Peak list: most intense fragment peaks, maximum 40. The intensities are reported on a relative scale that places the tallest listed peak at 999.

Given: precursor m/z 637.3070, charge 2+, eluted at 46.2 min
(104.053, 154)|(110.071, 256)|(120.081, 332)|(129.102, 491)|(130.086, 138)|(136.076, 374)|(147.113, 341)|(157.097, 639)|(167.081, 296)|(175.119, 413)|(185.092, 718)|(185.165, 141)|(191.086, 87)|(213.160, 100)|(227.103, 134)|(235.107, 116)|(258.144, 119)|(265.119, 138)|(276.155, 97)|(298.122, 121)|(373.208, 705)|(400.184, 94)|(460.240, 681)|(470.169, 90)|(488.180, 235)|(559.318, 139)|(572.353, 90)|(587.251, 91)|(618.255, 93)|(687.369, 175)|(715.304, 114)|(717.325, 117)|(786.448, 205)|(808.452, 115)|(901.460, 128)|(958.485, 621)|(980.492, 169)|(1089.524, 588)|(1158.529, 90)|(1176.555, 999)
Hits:
1. PSMGDVQVSPEK - high, 99%
PTMs: none | Error: -2.0 ppm | Backbone bonds with an ion: 11 of 11 | Termini: one end was not made by the enzyme
Matched peaks:
- y1, 147.113
- y2, 276.155
- y3, 373.208
- y4, 460.240
- y6, 687.369
- y8, 901.460
- y9, 958.485
- y10, 1089.524
- y11, 1176.555
- b2, 185.092
- b5, 488.180
- b6, 587.251
- b7, 715.304
- y1-H2O, 129.102
- y1-NH3, 130.086
- y2-H2O, 258.144
- b2-H2O, 167.081
- b3-H2O, 298.122
- b5-H2O, 470.169
- a2, 157.097
- int(PE), 227.103
- int(GDVQ), 400.184
- imm. M, 104.053

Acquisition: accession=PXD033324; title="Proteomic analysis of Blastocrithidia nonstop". Experimental condition: organism: Blastocrithidia nonstop; strain: p57; material: cells; extract: tryptic peptides (FASP). Proteolysis was carried out with trypsin. Mass spectrometer LTQ Orbitrap Elite, fragmentation HCD.